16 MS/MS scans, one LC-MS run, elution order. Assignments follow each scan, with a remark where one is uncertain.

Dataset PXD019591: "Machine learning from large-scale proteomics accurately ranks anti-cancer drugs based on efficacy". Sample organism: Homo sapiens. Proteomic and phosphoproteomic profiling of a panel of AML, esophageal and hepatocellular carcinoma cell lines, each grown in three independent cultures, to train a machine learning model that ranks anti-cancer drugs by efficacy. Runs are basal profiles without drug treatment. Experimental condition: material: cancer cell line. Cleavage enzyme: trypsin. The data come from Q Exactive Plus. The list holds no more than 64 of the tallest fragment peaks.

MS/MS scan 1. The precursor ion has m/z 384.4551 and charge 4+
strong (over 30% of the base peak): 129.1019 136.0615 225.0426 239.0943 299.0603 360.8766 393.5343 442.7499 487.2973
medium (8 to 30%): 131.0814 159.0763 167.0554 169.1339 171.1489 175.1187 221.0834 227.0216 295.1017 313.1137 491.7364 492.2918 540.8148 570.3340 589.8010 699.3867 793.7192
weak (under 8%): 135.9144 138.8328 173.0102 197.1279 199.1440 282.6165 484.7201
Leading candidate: VVSAPVGKET[+79.9663]PSKR
Chance of being right: 98%
Lower-ranked matches: none
Theoretical neutral mass: 1533.7916 Da; Mass error: -0.2 ppm; Intensity explained: 28%; Observed mass: 1533.791 Da; Order not shown by the fragments: S3-A4, P5-V6, G7-T10, P11-K13
Marked peaks: 175.1187 = y1; 487.2973 = y4; 491.7364 = y8(2+); 589.8010 = y10(2+); 393.5343 = y10(3+); 199.1440 = b2; 570.3340 = y5-98; 442.7499 = y8-98(2+); 540.8148 = y10-98(2+); 171.1489 = a2

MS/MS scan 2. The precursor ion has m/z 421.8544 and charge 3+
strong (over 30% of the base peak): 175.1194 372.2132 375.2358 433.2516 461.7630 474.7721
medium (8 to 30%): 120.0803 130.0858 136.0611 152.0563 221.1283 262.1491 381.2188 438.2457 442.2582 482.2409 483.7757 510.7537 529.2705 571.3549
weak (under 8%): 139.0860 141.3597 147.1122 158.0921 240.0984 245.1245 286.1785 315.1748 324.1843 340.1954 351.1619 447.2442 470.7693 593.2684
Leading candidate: TTS[+79.9663]RS[+79.9663]PVLSR
Chance of being right: 50%
Lower-ranked matches: T[+79.9663]TSRS[+79.9663]PVLSR (20%); TT[+79.9663]SRS[+79.9663]PVLSR (15%); T[+79.9663]TS[+79.9663]RSPVLSR (5%)
These differ only in where the modification sits.
Observed mass: 1262.541 Da
Marked peaks under the best match: 175.1194 = y1; 262.1491 = y2; 375.2358 = y3; 571.3549 = y5; 286.1785 = y5(2+); 158.0921 = y1-17; 245.1245 = y2-17; 482.2409 = y8-98(2+)

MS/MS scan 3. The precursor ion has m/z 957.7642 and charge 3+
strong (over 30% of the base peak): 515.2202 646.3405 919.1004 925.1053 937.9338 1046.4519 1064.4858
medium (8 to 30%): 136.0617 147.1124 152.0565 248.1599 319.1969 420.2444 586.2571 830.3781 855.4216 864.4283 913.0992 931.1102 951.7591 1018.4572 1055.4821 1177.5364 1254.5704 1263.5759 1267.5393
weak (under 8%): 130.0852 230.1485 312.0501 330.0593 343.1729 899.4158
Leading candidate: RGEGDAPFSEPGTTSTQRPSS[+79.9663]PETATK
Chance of being right: 80%
Lower-ranked matches: RGEGDAPFSEPGTTSTQRPS[+79.9663]SPETATK (5%)
These differ only in where the modification sits.
Observed mass: 2870.271 Da
Marked peaks under the best match: 147.1124 = y1; 248.1599 = y2; 319.1969 = y3; 420.2444 = y4; 646.3405 = y6; 343.1729 = b3; 515.2202 = b5; 586.2571 = b6; 830.3781 = b8; 1046.4519 = b10; 937.9338 = b18(2+); 130.0852 = y1-17; 230.1485 = y2-18; 1263.5759 = y11-18; 864.4283 = y17-98(2+); 1064.4858 = b21-98(2+); 1177.5364 = b23-98(2+); 1018.4572 = a10; 925.1053 = parent-98(3+); 951.7591 = parent-18(3+)

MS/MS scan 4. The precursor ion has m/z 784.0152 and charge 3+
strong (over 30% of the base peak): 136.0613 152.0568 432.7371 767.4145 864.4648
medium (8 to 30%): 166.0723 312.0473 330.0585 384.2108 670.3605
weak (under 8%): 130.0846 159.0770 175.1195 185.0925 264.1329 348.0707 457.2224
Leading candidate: GGGGPGGGGPGGGS[+79.9663]AGGPSQPPGGGGPGIR
Chance of being right: 35%
Lower-ranked matches: GGGGPGGGGPGGGSAGGPS[+79.9663]QPPGGGGPGIR (25%)
These differ only in where the modification sits.
Observed mass: 2349.024 Da
Marked peaks under the best match: 175.1195 = y1; 670.3605 = y8; 767.4145 = y9; 384.2108 = y9(2+); 864.4648 = y10; 432.7371 = y10(2+); 185.0925 = internal-PS

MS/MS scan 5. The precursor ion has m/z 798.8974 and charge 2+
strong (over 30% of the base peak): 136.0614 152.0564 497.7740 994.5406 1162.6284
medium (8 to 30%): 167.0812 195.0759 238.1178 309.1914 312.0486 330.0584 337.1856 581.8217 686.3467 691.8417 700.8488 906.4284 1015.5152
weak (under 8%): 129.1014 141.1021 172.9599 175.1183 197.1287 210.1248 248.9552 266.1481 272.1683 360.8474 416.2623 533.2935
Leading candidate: AS[+79.9663]PVPAPSSGLHAAVR
Chance of being right: 90%
Lower-ranked matches: none
Theoretical neutral mass: 1595.7821 Da; Mass error: -1.2 ppm; Intensity explained: 47%; Observed mass: 1595.780 Da; Order not shown by the fragments: A1-V4, P7-H12, A13-V15
Marked peaks: 175.1183 = y1; 416.2623 = y4; 994.5406 = y10; 497.7740 = y10(2+); 533.2935 = y11(2+); 1162.6284 = y12; 581.8217 = y12(2+); 238.1178 = b3-98; 337.1856 = b4-98; 197.1287 = internal-PV; 266.1481 = internal-PAP

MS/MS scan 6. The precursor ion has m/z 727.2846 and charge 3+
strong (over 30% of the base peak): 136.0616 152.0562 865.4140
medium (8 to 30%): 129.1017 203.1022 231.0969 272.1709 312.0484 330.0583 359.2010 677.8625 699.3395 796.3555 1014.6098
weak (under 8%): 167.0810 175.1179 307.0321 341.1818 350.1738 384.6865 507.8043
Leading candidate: TEMDKS[+79.9663]PFNSPS[+79.9663]PQDSPR
Chance of being right: 45%
Lower-ranked matches: TEMDKSPFNS[+79.9663]PS[+79.9663]PQDSPR (40%)
These differ only in where the modification sits.
Observed mass: 2178.832 Da
Marked peaks under the best match: 175.1179 = y1; 272.1709 = y2; 359.2010 = y3; 699.3395 = y6; 350.1738 = y6(2+); 231.0969 = b2; 384.6865 = y7-98(2+); 865.4140 = y8-98; 203.1022 = a2

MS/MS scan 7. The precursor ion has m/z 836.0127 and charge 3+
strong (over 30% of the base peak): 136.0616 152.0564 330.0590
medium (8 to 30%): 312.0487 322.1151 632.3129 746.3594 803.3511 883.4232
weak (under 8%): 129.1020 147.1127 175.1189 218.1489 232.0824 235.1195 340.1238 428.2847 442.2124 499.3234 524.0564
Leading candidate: SDHEELSGSS[+79.9663]TNLADHNPSSWR
Chance of being right: 15%
Lower-ranked matches: SDHEELSGS[+79.9663]STNLADHNPSSWR (15%); SDHEELS[+79.9663]GSSTNLADHNPSSWR (15%); SDHEELSGSST[+79.9663]NLADHNPSSWR (10%)
These differ only in where the modification sits.
Observed mass: 2505.016 Da
Marked peaks under the best match: 175.1189 = y1; 632.3129 = y5; 746.3594 = y6; 883.4232 = y7; 442.2124 = y7(2+); 340.1238 = b3; 322.1151 = b3-18; 803.3511 = parent-98(3+)

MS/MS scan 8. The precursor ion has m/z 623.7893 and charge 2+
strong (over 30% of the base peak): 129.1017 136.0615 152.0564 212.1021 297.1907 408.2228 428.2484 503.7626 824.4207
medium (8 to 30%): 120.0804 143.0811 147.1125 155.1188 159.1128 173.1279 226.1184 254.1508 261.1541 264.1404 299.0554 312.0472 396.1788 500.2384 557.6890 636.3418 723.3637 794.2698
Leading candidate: AAS[+79.9663]ITSEVFNK
Chance of being right: 99%
Lower-ranked matches: none
Theoretical neutral mass: 1245.5642 Da; Mass error: -0.1 ppm; Intensity explained: 48%; Observed mass: 1245.564 Da; Order not shown by the fragments: S3-I4, E7-V8
Marked peaks: 147.1125 = y1; 261.1541 = y2; 408.2228 = y3; 636.3418 = y5; 723.3637 = y6; 824.4207 = y7; 143.0811 = b2; 129.1017 = y1-18; 503.7626 = y9-98(2+); 212.1021 = b3-98; 120.0804 = immonium F

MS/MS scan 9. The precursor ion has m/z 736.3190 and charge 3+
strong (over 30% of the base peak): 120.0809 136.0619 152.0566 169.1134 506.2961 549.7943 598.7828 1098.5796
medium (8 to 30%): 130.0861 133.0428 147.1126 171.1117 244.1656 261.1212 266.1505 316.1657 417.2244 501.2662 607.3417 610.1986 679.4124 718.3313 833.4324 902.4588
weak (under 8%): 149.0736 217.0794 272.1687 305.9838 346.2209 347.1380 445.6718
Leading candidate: ESMC[+57.0215]STPAFPVS[+79.9663]PETPYVK
Chance of being right: 90%
Lower-ranked matches: none
Theoretical neutral mass: 2205.9364 Da; Mass error: -0.5 ppm; Intensity explained: 56%; Observed mass: 2205.935 Da; Order not shown by the fragments: E1-S2, M3-F9, P10-S12, P13-E14, P16-V18
Marked peaks: 147.1126 = y1; 506.2961 = y4; 607.3417 = y5; 833.4324 = y7; 417.2244 = y7(2+); 598.7828 = y10(2+); 217.0794 = b2; 130.0861 = y1-17; 902.4588 = y8-98; 501.2662 = y9-98(2+); 1098.5796 = y10-98; 549.7943 = y10-98(2+); 261.1212 = internal-PY; 316.1657 = internal-PAF; 120.0809 = immonium F; 133.0428 = immonium C(cam)

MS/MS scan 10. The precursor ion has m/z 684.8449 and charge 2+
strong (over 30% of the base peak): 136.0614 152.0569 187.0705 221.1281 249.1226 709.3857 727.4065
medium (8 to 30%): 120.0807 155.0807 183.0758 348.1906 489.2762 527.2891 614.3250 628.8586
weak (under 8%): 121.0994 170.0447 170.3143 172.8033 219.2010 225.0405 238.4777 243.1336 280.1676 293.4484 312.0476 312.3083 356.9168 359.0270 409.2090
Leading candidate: TFVLT[+79.9663]PELSPGK
Chance of being right: 45%
Lower-ranked matches: TFVLTPELS[+79.9663]PGK (40%)
These differ only in where the modification sits.
Observed mass: 1367.675 Da
Marked peaks under the best match: 727.4065 = y7; 249.1226 = b2; 348.1906 = b3; 709.3857 = y7-18; 221.1281 = a2; 120.0807 = immonium F

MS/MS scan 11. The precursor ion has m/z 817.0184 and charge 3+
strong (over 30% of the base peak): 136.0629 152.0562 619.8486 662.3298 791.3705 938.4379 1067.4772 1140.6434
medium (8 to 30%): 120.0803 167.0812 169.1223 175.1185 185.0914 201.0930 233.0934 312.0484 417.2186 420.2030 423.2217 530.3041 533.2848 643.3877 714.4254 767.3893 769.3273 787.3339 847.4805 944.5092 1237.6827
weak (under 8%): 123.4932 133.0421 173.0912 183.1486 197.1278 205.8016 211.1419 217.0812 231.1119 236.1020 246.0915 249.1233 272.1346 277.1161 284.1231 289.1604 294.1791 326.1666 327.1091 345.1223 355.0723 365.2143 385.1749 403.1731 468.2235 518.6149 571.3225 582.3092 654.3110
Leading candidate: EMDTART[+79.9663]PLSEAEFEEIMNR
Chance of being right: 55%
Lower-ranked matches: EMDT[+79.9663]ARTPLSEAEFEEIMNR (20%); EMDTARTPLS[+79.9663]EAEFEEIMNR (10%)
These differ only in where the modification sits.
Observed mass: 2448.033 Da
Marked peaks under the best match: 175.1185 = y1; 289.1604 = y2; 420.2030 = y3; 533.2848 = y4; 662.3298 = y5; 791.3705 = y6; 938.4379 = y7; 1067.4772 = y8; 272.1346 = y2-17; 403.1731 = y3-17; 787.3339 = b7-98; 233.0934 = a2; 120.0803 = immonium F

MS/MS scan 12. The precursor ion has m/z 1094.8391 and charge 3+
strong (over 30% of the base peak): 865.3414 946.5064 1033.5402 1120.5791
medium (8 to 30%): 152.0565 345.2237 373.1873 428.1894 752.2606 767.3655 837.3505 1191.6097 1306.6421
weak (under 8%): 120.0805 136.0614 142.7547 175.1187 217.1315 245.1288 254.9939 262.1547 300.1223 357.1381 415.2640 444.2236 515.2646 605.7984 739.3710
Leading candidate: RSDS[+79.9663]PEIPFQAAAGPSDGLDASSPGNSFVGLR
Chance of being right: 75%
Lower-ranked matches: RS[+79.9663]DSPEIPFQAAAGPSDGLDASSPGNSFVGLR (15%)
These differ only in where the modification sits.
Observed mass: 3281.495 Da
Marked peaks under the best match: 175.1187 = y1; 345.2237 = y3; 946.5064 = y9; 1033.5402 = y10; 1120.5791 = y11; 1191.6097 = y12; 1306.6421 = y13; 752.2606 = b6; 865.3414 = b7; 428.1894 = b4-98; 767.3655 = b7-98; 605.7984 = b11-98(2+); 837.3505 = a7; 217.1315 = internal-PF-28; 245.1288 = internal-PF; 357.1381 = internal-GPSD; 373.1873 = internal-PFQ; 444.2236 = internal-PFQA; 120.0805 = immonium F

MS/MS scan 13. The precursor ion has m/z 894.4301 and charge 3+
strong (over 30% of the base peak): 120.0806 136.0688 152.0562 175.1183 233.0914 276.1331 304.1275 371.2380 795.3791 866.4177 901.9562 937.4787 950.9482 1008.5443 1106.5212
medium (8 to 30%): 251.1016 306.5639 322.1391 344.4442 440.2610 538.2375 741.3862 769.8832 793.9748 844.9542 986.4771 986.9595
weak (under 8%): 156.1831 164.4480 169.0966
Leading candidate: YSAFQLAPFQDHGLPAVSVDS[+79.9663]PVR
Chance of being right: 90%
Lower-ranked matches: none
Theoretical neutral mass: 2680.2687 Da; Mass error: -0.1 ppm; Intensity explained: 67%; Observed mass: 2680.268 Da; Order not shown by the fragments: Y1-S2, F4-A7, P8-L14, P15-D20, P22-V23
Marked peaks: 175.1183 = y1; 371.2380 = y3; 538.2375 = y4; 1106.5212 = y10; 950.9482 = y17(2+); 251.1016 = b2; 322.1391 = b3; 440.2610 = y4-98; 741.3862 = y7-98; 1008.5443 = y10-98; 901.9562 = y17-98(2+); 937.4787 = y18-98(2+); 233.0914 = b2-18; 304.1275 = b3-18; 169.0966 = internal-AP; 276.1331 = internal-FQ; 120.0806 = immonium F

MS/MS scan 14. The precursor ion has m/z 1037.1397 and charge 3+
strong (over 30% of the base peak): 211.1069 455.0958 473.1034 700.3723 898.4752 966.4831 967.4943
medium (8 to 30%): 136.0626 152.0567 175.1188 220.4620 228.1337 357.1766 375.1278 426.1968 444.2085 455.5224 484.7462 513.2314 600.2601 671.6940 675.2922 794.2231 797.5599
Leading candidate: [+42.0106]-SVQSSSGSLEGPPSWSQLSTS[+79.9663]PTPGSAAAAR
Chance of being right: 55%
Lower-ranked matches: none
Observed mass: 3108.397 Da
Marked peaks: 175.1188 = y1; 700.3723 = y8; 898.4752 = y10; 357.1766 = b3; 444.2085 = b4; 675.2922 = b7; 967.4943 = y11-98; 211.1069 = b2-18; 426.1968 = b4-18; 513.2314 = b5-18; 600.2601 = b6-18; 228.1337 = internal-VQ

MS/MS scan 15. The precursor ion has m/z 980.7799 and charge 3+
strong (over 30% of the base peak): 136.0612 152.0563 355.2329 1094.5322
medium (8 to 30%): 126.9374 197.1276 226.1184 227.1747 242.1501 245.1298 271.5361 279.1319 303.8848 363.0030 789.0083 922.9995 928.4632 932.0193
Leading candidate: ILQLMPQLS[+79.9663]PTPSMMPS[+79.9663]PNSHAAGFK
Chance of being right: 30%
Lower-ranked matches: ILQLMPQLSPT[+79.9663]PSMMPS[+79.9663]PNSHAAGFK (20%); ILQLMPQLSPTPS[+79.9663]MMPS[+79.9663]PNSHAAGFK (10%)
These differ only in where the modification sits.
Observed mass: 2939.318 Da
Marked peaks under the best match: 928.4632 = y9; 227.1747 = b2; 355.2329 = b3; 1094.5322 = y11-98

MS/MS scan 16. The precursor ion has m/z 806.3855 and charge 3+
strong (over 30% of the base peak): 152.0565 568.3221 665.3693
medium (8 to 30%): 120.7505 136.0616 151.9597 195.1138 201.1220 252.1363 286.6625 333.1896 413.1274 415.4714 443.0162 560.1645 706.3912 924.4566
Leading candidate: LSLS[+79.9663]PISLAESWEDGSPPPQAR
Chance of being right: 35%
Lower-ranked matches: LSLSPISLAES[+79.9663]WEDGSPPPQAR (15%); LSLSPIS[+79.9663]LAESWEDGSPPPQAR (5%)
These differ only in where the modification sits.
Observed mass: 2416.135 Da
Marked peaks under the best match: 568.3221 = y5; 665.3693 = y6; 333.1896 = y6(2+); 924.4566 = y9; 201.1220 = b2